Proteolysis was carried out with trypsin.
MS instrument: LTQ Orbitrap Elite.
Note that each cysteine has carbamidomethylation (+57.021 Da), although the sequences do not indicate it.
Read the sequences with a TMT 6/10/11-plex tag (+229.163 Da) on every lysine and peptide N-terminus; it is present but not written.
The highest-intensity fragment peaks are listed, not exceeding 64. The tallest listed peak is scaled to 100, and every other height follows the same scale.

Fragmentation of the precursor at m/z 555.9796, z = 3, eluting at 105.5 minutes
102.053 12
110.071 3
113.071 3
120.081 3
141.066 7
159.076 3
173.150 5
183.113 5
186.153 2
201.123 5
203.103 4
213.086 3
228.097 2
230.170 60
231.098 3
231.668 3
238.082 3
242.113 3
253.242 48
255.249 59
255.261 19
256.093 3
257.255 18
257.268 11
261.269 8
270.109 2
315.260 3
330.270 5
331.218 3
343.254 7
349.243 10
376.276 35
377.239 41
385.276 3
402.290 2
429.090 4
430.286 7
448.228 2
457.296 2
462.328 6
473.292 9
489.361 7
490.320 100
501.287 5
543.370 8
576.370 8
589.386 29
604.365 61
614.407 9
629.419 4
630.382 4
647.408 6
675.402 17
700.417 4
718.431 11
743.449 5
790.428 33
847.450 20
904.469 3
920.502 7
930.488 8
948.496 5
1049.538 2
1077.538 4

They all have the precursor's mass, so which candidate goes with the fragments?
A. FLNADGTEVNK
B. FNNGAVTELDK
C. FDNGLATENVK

Candidate A, FLNADGTEVNK. Matches among the b and y ions: 11 for A, 2 for B and 7 for C.

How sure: 0.99
Interpreted peaks: b2 at 490.320, b3 at 604.365, intact tag at 230.170, b1 at 377.239, y1 at 376.276, b5 at 790.428, y3 at 589.386, b6 at 847.450, b4 at 675.402, E immonium at 102.053, y4 at 718.431, a1 at 349.243, y2-17 at 473.292, b7-18 at 930.488, a3 at 576.370, GT-18 internal at 141.066, a7 at 920.502, a2 at 462.328, a4 at 647.408, b7 at 948.496, TE-28 internal at 203.103, b8 at 1077.538, y4-18 at 700.417, TE-18 internal at 213.086, TE internal at 231.098, GT internal at 159.076, F immonium at 120.081